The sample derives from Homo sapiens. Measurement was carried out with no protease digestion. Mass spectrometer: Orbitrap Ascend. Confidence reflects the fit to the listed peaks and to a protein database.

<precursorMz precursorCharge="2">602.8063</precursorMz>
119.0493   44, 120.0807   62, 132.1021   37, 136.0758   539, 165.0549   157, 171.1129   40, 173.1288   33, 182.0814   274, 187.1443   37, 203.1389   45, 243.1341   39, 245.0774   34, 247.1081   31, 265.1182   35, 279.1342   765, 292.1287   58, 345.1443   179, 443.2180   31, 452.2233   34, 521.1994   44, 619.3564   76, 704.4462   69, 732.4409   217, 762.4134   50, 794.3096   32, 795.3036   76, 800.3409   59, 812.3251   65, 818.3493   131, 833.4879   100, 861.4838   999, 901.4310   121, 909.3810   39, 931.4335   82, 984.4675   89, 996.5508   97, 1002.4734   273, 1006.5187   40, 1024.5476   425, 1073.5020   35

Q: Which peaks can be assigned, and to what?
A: 132.1021 [y1], 203.1389 [y2], 818.3493 [b7], 931.4335 [b8], 1002.4734 [b9], 1073.5020 [b10], 800.3409 [b7-H2O], 984.4675 [b9-H2O], 171.1129 [a2], 136.0758 [Imm-Y]

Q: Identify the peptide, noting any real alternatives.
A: TPMYTHSIAAL [0.99]
Probably mixed in: VYRTVIEYY/2 at m/z 603.31, with 182.0814 [y1], 345.1443 [y2], 619.3564 [b5], 732.4409 [b6], 861.4838 [b7], 1024.5476 [b8]